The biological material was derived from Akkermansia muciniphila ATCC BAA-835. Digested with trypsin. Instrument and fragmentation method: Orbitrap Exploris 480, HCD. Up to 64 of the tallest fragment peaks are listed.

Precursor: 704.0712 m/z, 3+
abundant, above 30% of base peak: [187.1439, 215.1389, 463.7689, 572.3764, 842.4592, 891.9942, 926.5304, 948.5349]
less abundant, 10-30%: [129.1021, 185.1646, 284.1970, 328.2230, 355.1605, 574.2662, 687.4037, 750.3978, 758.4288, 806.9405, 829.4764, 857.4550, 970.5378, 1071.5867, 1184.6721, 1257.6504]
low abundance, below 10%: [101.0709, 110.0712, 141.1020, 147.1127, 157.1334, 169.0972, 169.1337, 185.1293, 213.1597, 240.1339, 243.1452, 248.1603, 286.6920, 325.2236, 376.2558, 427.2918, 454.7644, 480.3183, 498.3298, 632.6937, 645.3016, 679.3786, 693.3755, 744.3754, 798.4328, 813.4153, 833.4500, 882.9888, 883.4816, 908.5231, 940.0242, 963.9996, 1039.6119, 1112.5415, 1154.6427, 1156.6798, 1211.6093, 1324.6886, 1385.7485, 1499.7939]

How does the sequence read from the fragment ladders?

Precursor m/z = 704.0712, charge = 3+, neutral mass = 2109.192 Da.

Reading from the C-terminal end, the y series starts at water plus a proton (19.018):
y1 147.1127: +128.0949 = K
y2 248.1603: +101.0476 = T
y3 376.2558: +128.0955 = K
y5 572.3764: +196.1206 = a gap that may be P + V (this step gives no order)
y6 687.4037: +115.0273 = D
y8 829.4764: +142.0727 = tentatively A + A
y9 926.5304: +97.0540 = P
y10 1039.6119: +113.0815 = L/I
y11 1154.6427: +115.0308 = D
y12 1257.6504: +103.0077 = C
y13 1385.7485: +128.0981 = K
y14 1499.7939: +114.0454 = N
How far from the last y ion to MH+? 610.41 = an unassigned stretch

b ions: N-terminus first, starting mass one proton (1.007):
b2 215.1389: +214.1316 = a gap that may be L/I + T (this step gives no order)
b3 328.2230: +113.0841 = L/I
b4 427.2918: +99.0688 = V
b5 498.3298: +71.0380 = A
b? 1071.5867: +573.2569 = an unassigned stretch
b? 1184.6721: +113.0854 = L/I

From b 498.3298, y 1499.7939 and the neutral mass: 113.08 = L/I

From these steps alone: <214.1316>LVALNKCDLP<142.0727>D<196.1206>KTK. L stands for leucine or isoleucine, which have the same mass.

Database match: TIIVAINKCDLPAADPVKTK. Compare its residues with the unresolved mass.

214.1316 Da is TI, whose residues add up to 214.132.
142.0727 Da is AA, whose residues add up to 142.074.
196.1206 Da is PV, whose residues add up to 196.121.
Its calculated mass is 2109.187 Da, and the precursor gives 2109.192.

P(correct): 99%
Assignments:
* 147.1127 = y(1)+
* 248.1603 = y(2)+
* 376.2558 = y(3)+
* 572.3764 = y(5)+
* 286.6920 = y(5)++
* 687.4037 = y(6)+
* 829.4764 = y(8)+
* 926.5304 = y(9)+
* 463.7689 = y(9)++
* 1039.6119 = y(10)+
* 1154.6427 = y(11)+
* 1257.6504 = y(12)+
* 1385.7485 = y(13)+
* 693.3755 = y(13)++
* 1499.7939 = y(14)+
* 750.3978 = y(14)++
* 806.9405 = y(15)++
* 842.4592 = y(16)++
* 891.9942 = y(17)++
* 948.5349 = y(18)++
* 632.6937 = y(18)+++
* 215.1389 = b(2)+
* 328.2230 = b(3)+
* 427.2918 = b(4)+
* 498.3298 = b(5)+
* 1071.5867 = b(10)+
* 1184.6721 = b(11)+
* 129.1021 = y(1)-H2O+
* 908.5231 = y(9)-H2O+
* 454.7644 = y(9)-H2O++
* 798.4328 = y(15)-NH3++
* 833.4500 = y(16)-H2O++
* 882.9888 = y(17)-H2O++
* 883.4816 = y(17)-NH3++
* 940.0242 = y(18)-NH3++
* 480.3183 = b(5)-H2O+
* 187.1439 = a(2)+
* 1156.6798 = a(11)+
* 141.1020 = internal PA-CO
* 157.1334 = internal AI-CO
* 169.0972 = internal PA
* 185.1293 = internal AI
* 185.1646 = internal IV-CO
* 213.1597 = internal IV
* 240.1339 = internal PAA
* 243.1452 = internal NK
* 284.1970 = internal IVA
* 325.2236 = internal PVK
* 355.1605 = internal PAAD